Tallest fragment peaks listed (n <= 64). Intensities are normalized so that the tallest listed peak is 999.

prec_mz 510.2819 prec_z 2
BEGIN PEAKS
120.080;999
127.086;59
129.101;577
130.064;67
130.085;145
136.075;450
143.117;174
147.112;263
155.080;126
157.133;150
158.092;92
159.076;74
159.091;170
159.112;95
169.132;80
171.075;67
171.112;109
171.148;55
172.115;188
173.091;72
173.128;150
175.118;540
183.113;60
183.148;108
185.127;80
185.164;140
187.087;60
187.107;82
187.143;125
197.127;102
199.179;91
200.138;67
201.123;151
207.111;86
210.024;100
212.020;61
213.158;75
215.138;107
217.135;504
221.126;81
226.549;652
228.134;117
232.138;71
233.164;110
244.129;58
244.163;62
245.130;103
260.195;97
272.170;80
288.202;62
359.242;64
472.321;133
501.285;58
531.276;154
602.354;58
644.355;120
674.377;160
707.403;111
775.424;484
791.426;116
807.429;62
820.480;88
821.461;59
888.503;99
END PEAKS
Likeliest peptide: MLTSDLALR, secure
PTMs: none | Chemical formula: C43H78N12O14S | Precursor error: +1.1 ppm | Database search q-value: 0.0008 | Observed mass: 1018.549 Da
Fragment ions: 158.092 (y1-NH3), 175.118 (y1), 217.135 (a2), 245.130 (b2), 288.202 (y2), 359.242 (y3), 472.321 (y4), 674.377 (y6), 775.424 (y7), 888.503 (y8)

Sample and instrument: Conditions of this sample: material: tomb wall material. The digesting enzyme was trypsin. Source instrument: Orbitrap Exploris 480.